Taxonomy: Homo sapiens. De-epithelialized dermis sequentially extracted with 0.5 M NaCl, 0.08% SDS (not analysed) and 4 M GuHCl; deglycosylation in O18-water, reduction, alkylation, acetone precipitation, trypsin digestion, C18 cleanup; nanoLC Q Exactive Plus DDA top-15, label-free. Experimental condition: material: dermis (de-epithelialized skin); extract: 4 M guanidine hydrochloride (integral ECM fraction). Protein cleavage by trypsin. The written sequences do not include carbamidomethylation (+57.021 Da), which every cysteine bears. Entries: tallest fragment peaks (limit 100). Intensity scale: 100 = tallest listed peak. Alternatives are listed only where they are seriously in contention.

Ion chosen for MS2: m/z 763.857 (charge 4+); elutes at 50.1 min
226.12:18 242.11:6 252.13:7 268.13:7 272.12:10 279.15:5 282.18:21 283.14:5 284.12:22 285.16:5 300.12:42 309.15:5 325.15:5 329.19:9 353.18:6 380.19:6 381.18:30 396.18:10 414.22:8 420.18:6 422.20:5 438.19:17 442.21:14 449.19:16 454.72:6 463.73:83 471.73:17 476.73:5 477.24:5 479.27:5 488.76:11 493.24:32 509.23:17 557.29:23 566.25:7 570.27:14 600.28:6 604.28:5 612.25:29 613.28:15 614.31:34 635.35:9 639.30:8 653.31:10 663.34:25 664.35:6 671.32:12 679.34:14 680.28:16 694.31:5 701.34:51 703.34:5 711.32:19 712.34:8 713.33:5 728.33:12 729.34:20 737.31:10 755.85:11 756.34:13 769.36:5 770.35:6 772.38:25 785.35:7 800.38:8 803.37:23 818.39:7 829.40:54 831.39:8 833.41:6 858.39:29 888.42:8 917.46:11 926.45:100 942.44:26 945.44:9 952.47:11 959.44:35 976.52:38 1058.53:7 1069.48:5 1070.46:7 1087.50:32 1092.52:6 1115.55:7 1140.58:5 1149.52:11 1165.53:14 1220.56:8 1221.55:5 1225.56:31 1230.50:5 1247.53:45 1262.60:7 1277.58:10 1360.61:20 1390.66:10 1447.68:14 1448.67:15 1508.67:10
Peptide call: GLP[Oxidation]GPPGAP[Oxidation]GPQGFQGPPGEP[Oxidation]GEPGASGPMGPR [10%] or GLPGPP[Oxidation]GAP[Oxidation]GPQGFQGPPGEP[Oxidation]GEPGASGPMGPR [10%] or GLP[Oxidation]GPP[Oxidation]GAPGPQGFQGPPGEP[Oxidation]GEPGASGPMGPR [10%]
The peaks do not settle the modification site.
What each peak is for the first candidate:
226.12: internal PGA
242.11: internal GAP[Oxidation]
252.13: internal GPP
268.13: internal P[Oxidation]GP
279.15: y5²⁺
283.14: internal GPQ
284.12: internal PGE
300.12: internal GEP[Oxidation]
309.15: internal GPPG
329.19: y3
380.19: internal QGPP
381.18: internal PPGE
396.18: internal P[Oxidation]GPQ
422.20: internal P[Oxidation]GPPG
454.72: y10-H2O²⁺
463.73: y10²⁺
493.24: internal P[Oxidation]GPPGA
557.29: y5
600.28: internal P[Oxidation]GPQGF
604.28: y13-H2O²⁺
613.28: y13²⁺
614.31: y6
635.35: a8
663.34: b8
701.34: y7
772.38: y8
803.37: y17²⁺
829.40: y9
833.41: b10
926.45: y10
1058.53: b12
1115.55: b13
1225.56: y13
1262.60: b14
1390.66: b15
1447.68: b16
1508.67: y16